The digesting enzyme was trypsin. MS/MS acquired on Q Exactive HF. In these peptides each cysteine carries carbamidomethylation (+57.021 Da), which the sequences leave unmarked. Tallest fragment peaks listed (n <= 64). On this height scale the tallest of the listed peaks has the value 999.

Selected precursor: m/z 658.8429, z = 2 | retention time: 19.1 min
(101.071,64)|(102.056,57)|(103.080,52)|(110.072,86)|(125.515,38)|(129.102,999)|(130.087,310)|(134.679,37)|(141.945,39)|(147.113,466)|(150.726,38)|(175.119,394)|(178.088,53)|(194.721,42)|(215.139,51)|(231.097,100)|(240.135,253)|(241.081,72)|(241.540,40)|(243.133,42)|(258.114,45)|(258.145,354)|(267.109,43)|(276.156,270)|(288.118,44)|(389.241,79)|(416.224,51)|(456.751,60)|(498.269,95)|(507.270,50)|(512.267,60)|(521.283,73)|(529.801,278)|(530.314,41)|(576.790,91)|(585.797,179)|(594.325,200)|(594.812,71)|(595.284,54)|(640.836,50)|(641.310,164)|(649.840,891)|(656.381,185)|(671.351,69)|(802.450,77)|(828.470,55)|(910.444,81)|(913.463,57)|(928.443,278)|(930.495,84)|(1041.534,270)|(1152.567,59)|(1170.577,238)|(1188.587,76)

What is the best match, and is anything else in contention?
EEKQRQELEK, probability 99%

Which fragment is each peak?
101.071 → immonium Q
102.056 → a1
129.102 → y1-H2O
130.087 → y1-NH3
147.113 → y1
215.139 → int EL-CO
231.097 → a2
241.081 → b2-H2O
243.133 → int EL
258.145 → y2-H2O
276.156 → y2
389.241 → y3
456.751 → y7-H2O 2+
512.267 → b8-H2O 2+
521.283 → y8-NH3 2+
529.801 → y8 2+
576.790 → b9-H2O 2+
585.797 → b9 2+
594.325 → y9 2+
649.840 → p-H2O 2+
671.351 → b5
802.450 → y6
910.444 → b7-H2O
913.463 → y7-NH3
928.443 → b7
930.495 → y7
1041.534 → b8
1152.567 → b9-H2O
1170.577 → b9

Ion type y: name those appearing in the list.
y1, y2, y3, y6, y7, y8 and y9.

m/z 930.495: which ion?
m/z 930.495 represents y7, namely the last 7 residues (QRQELEK), charge 1+.

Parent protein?
Myosin-9 (MYH9, P35579), residues 1039 to 1048.